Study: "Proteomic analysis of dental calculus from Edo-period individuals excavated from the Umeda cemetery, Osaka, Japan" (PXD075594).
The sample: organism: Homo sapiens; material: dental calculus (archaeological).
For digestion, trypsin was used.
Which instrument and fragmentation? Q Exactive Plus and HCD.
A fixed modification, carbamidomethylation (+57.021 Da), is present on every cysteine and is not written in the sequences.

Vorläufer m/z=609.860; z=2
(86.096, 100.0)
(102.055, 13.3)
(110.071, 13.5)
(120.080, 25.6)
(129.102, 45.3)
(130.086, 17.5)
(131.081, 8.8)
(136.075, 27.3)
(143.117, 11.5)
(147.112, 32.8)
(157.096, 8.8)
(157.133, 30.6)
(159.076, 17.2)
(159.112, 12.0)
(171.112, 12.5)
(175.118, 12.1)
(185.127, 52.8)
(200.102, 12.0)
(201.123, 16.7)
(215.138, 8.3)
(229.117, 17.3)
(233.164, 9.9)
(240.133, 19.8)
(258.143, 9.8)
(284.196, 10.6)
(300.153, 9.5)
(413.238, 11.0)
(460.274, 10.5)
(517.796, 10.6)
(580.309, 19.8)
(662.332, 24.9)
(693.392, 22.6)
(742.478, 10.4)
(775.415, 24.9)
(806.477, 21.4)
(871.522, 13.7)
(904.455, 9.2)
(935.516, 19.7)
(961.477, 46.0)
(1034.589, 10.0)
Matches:
1) LAVELLAM(+15.99)SKK: 50%
2) IAVELLAM(+15.99)SKK: 50%
These differ only by I and L, which have the same mass.
Precursor neutral mass: 1217.705 Da
Ion assignments (best match): 86.096 imm. L/I; 185.127 b2; 129.102 y1-H2O; 147.112 y1; 157.133 a2; 693.392 y6; 806.477 y7; 580.309 y5; 935.516 y8; 130.086 y1-NH3; 229.117 internal VE; 201.123 internal VE-CO; 871.522 y8-CH4SO; 102.055 imm. E; 171.112 internal AV; 143.117 internal AV-CO; 413.238 b4; 517.796 y9²⁺; 284.196 b3; 742.478 y7-CH4SO; 1034.589 y9; 300.153 internal AVE
Apparently also in the isolation window: ASVGEISDALEK (2+), giving 159.076 b2; 258.143 b3; 460.274 y4; 662.332 y6; 775.415 y7; 904.455 y8; 961.477 y9